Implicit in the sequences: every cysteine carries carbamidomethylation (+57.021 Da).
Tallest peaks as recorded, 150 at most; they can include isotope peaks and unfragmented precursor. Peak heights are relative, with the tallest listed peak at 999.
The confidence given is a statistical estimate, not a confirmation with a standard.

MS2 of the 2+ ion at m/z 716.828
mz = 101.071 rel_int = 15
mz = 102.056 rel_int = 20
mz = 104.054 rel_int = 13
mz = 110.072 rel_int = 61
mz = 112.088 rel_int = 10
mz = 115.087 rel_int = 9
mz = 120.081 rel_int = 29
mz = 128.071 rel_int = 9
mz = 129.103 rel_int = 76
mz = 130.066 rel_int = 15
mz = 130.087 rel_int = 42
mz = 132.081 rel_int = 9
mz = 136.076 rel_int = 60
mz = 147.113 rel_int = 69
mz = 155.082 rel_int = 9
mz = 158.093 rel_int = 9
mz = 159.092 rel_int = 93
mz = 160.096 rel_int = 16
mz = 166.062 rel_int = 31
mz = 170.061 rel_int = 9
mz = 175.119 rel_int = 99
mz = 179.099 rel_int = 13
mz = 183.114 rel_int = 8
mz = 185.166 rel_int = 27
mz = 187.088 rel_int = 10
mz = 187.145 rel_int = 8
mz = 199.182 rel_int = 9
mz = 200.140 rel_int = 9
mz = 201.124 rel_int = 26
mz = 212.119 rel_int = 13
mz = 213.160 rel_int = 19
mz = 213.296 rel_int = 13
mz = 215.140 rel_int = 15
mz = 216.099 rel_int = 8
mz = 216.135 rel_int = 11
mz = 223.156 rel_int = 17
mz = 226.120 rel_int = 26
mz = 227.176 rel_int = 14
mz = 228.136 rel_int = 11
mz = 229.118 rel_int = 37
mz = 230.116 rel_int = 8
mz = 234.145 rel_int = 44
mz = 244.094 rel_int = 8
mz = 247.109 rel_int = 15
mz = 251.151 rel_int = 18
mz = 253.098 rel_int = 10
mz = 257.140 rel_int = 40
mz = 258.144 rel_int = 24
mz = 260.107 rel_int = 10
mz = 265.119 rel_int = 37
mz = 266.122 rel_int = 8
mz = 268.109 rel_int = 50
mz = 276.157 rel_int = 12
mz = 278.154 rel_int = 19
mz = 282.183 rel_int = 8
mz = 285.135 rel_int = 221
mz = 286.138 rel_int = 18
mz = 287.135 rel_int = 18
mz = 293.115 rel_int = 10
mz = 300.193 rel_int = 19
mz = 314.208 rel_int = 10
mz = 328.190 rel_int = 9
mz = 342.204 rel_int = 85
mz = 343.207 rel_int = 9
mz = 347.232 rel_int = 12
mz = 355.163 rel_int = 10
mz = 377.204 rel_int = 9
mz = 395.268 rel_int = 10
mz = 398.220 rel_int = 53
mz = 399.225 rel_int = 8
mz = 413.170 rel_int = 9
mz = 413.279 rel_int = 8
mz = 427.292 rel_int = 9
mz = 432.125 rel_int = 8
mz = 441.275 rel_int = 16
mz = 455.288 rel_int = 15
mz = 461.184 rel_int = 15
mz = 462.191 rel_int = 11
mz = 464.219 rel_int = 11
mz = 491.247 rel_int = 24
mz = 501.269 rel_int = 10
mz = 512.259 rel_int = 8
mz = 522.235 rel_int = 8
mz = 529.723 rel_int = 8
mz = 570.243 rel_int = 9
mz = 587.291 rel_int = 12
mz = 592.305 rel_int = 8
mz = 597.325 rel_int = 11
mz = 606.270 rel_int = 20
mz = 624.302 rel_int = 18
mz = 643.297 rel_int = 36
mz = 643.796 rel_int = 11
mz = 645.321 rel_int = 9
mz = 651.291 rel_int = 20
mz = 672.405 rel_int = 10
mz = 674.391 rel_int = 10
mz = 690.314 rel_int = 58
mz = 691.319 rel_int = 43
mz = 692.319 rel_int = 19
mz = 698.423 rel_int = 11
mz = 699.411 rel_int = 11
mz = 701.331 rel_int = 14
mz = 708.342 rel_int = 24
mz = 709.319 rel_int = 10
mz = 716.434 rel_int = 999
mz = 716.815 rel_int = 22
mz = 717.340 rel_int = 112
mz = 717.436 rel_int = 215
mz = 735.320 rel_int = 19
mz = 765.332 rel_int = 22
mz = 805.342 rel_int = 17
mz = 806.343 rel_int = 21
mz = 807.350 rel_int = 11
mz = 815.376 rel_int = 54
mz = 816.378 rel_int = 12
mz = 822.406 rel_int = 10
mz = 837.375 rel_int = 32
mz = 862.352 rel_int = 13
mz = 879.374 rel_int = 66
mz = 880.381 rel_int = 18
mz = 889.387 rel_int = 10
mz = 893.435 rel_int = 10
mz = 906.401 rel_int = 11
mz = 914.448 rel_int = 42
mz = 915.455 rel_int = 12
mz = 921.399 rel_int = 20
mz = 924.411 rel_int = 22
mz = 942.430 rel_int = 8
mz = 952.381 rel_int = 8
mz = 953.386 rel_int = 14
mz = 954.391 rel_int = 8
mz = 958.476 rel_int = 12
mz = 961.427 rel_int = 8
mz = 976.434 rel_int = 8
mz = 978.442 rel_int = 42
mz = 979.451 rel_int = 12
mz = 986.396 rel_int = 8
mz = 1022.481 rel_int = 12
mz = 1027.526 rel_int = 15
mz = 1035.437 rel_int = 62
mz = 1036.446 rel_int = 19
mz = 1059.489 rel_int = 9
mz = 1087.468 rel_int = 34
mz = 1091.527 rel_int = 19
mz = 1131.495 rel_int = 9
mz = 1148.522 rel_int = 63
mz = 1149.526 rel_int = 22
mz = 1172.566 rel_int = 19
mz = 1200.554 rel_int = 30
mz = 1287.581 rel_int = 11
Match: FHINWEDNTEK (confidence 0.99)
Modifications: none; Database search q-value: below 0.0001; Taxon: Homo sapiens; Order not fixed by the main ion series: none
Peaks accounted for:
285.135 → b2
159.092 → immonium W
129.103 → y1-H2O
147.113 → y1
1148.522 → y9
1035.437 → y8
110.072 → immonium H
398.220 → b3
130.087 → y1-NH3
257.140 → a2
643.297 → y10 2+
120.081 → immonium F
491.247 → y4
258.144 → y2-H2O
924.411 → b7-H2O
1149.526 → y9 isotope
921.399 → y7
606.270 → y5
102.056 → immonium E
735.320 → y6
1036.446 → y8 isotope
286.138 → b2 isotope
160.096 → immonium W isotope
276.157 → y2
643.796 → y10 2+ isotope
570.243 → b9-H2O 2+
1131.495 → y9-NH3
377.204 → y3
512.259 → b4
399.225 → b3 isotope

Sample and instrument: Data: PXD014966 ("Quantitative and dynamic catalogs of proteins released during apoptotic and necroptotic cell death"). Organism of origin: Homo sapiens. The study maps proteins released by human myeloid cells undergoing TNF-induced apoptosis or necroptosis using label-free proteomics in time-course experiments. These runs are total proteomes of cells treated with vehicle, a caspase inhibitor, or TNF plus a SMAC mimetic for 1 to 7 hours. Experimental condition: time: 7 h; method: label-free. For digestion, trypsin was used. Tandem mass spectra were obtained by HCD.